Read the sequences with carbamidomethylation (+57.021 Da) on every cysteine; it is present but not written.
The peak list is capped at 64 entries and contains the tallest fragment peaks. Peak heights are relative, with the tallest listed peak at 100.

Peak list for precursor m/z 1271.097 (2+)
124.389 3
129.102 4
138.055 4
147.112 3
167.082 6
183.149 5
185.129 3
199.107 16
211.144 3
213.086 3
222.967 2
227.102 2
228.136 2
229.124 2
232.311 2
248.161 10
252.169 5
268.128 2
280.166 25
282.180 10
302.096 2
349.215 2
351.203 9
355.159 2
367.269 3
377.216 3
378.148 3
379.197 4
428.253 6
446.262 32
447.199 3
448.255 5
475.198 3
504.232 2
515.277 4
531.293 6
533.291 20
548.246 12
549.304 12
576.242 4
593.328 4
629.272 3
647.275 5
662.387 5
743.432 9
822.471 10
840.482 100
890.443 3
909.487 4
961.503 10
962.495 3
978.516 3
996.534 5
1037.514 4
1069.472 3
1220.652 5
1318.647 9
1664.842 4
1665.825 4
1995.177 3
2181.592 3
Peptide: TPS[Phospho]PLALEDTVELSS[Phospho]PPLSPTTK at M+1
Chance of being right: 0.85
Competing matches: TPS[Phospho]PLALEDTVELS[Phospho]SPPLSPTTK at M+1 [0.10]
These differ only in where the modification sits.
Mods: phosphorylation on S3 and phosphorylation on S15
Monoisotopic mass: 2539.1747 Da
Explained intensity: 66%
From protein: Lymphocyte-specific protein 1 (Lsp1, P19973)
Residues: 166-188
Taxon: Mus musculus
Peaks accounted for (top candidate): y1+ 147.112 | y2+ 248.161 | y4+ 446.262 | y5+ 533.291 | y7+ 743.432 | y8+ 840.482 | b2+ 199.107 | b5+ 576.242 | b6+ 647.275 | y1-H2O+ 129.102 | y4-H2O+ 428.253 | y5-H2O+ 515.277 | y8-H2O+ 822.471 | y10-H3PO4+ 996.534 | y12-H2O+ 1318.647 | b3-H3PO4+ 268.128 | b6-H3PO4+ 549.304 | b6-H2O+ 629.272 | b7-H3PO4+ 662.387 | a5+ 548.246 | PL-CO internal 183.149 | LA internal 185.129 | PL internal 211.144 | PLA internal 282.180 | PS[Phospho]PL internal 475.198 | PPLSPT internal 593.328

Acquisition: Sample species: Mus musculus. CD11b+ bone marrow cells lysed in 8 M urea with phosphatase inhibitors; 110 µg protein trypsin-digested; desalting and TiO2 phosphopeptide enrichment on AssayMAP Bravo; nanoLC (60 min gradient) on Q Exactive Plus, data-dependent top15. The sample: material: CD11b+ myeloid bone marrow cells; genotype: Ptpn11 D61G heterozygous; time: 2 h; medium: serum-free medium; extract: TiO2-enriched phosphopeptides. The enzyme used for digestion was trypsin.